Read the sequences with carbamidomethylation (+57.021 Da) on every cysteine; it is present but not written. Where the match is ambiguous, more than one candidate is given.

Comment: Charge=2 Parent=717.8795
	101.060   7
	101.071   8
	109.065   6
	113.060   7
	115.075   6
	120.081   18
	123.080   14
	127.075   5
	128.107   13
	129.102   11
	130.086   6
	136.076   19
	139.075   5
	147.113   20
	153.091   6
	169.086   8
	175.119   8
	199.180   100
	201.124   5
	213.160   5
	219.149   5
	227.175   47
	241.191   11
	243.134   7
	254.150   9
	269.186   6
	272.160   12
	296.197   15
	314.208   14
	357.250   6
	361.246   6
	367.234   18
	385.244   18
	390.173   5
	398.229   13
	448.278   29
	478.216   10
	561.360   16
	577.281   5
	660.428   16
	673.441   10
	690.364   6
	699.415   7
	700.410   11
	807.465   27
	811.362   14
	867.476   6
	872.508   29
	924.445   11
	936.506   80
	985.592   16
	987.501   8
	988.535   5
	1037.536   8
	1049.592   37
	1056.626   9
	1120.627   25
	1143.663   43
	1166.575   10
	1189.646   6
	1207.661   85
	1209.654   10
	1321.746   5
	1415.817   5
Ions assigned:
m/z 147.11: y1
m/z 811.36: y6
m/z 924.45: y7
m/z 1037.54: y8
m/z 1166.58: y9
m/z 269.19: b2
m/z 398.23: b3
m/z 129.10: y1-H2O
m/z 130.09: y1-NH3
m/z 128.11: a1
m/z 241.19: a2
m/z 136.08: immonium Y
Sequence: [+42.0106]-LLELLGEWYEK
Confidence: 0.40
Runners-up: something else (0.60)

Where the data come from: Species: Nicotiana benthamiana. Experimental condition: material: leaf nuclear fractions and isolated Cajal bodies; extract: fluorescence-activated sorted nuclei and particles, crosslink reversed; method: label-free, Orbitrap Exploris 480, top20 HCD; pooled peak list. Proteolysis was carried out with trypsin. Fragment m/z values are singly charged equivalents where a charge could be assigned, and as recorded otherwise.